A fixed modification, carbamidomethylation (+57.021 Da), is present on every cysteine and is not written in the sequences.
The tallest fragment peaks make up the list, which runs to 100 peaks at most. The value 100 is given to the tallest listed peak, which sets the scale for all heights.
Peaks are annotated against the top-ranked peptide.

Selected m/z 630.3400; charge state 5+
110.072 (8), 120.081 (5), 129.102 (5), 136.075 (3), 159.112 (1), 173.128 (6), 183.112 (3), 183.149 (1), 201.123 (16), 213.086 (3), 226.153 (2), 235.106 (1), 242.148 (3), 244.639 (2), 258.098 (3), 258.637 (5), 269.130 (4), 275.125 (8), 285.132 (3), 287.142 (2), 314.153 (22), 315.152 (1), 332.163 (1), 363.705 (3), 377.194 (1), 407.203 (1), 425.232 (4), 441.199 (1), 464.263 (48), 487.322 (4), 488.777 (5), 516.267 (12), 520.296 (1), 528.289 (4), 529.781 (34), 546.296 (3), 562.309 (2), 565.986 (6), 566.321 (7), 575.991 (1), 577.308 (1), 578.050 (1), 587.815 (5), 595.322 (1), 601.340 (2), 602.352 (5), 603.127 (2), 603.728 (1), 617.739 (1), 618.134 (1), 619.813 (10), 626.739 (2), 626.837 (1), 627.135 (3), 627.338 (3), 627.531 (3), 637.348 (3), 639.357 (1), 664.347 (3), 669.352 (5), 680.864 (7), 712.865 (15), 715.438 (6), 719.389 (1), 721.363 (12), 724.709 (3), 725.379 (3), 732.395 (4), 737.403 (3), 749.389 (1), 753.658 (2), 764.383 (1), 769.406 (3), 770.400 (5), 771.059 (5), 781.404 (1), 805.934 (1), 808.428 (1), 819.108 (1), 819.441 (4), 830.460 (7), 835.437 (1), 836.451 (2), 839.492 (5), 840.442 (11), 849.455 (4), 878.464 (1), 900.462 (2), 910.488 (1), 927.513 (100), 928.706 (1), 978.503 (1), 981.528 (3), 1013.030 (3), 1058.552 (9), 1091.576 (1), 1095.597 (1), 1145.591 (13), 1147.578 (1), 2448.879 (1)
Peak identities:
377.194	y3 +AMR
577.308	y5 +LS
664.347	y6 +S
721.363	y7 +G
849.455	y8 +K
425.232	y8(2+)
978.503	y9 +E
1091.576	y10 +L
546.296	y10(2+)
619.813	y11(2+) +M(+15.99)
669.352	y12(2+) +V
712.865	y13(2+) +S
769.406	y14(2+) +L
900.462	y16(2+) +DF
1013.030	y18(2+) +PK
724.709	y19(3+) +F
770.400	y20(3+) +H
840.442	y22(3+) +PI
275.125	b2 +HH
516.267	b4 +LQ
258.637	b4(2+)
363.705	b6(2+) +IP
839.492	b7 +I
488.777	b8(2+) +H
562.309	b9(2+) +F
732.395	b12(2+) +PKD
805.934	b13(2+) +F
637.348	b16(3+) +LSV
587.815	y11-CH4SO(2+)
680.864	y13-CH4SO(2+)
737.403	y14-CH4SO(2+)
626.739	precursor-H2O(5+)
110.072	immonium H
120.081	immonium F
Ranked matches:
* HHLQIPIHFPKDFLSVM(+15.99)LEKGSLSAMR	99%
Mods: oxidation on M17
Elemental formula: C143H227N39O37S2
Calculated monoisotopic mass: 3146.6522 Da
Error: +3.6 ppm
Intensity explained: 30%
Protein: Glutathione S-transferase kappa 1 (GSTK1, Q9Y2Q3)

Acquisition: The sample material stems from Homo sapiens. Proteolytic enzyme: trypsin. Acquired with HCD fragmentation.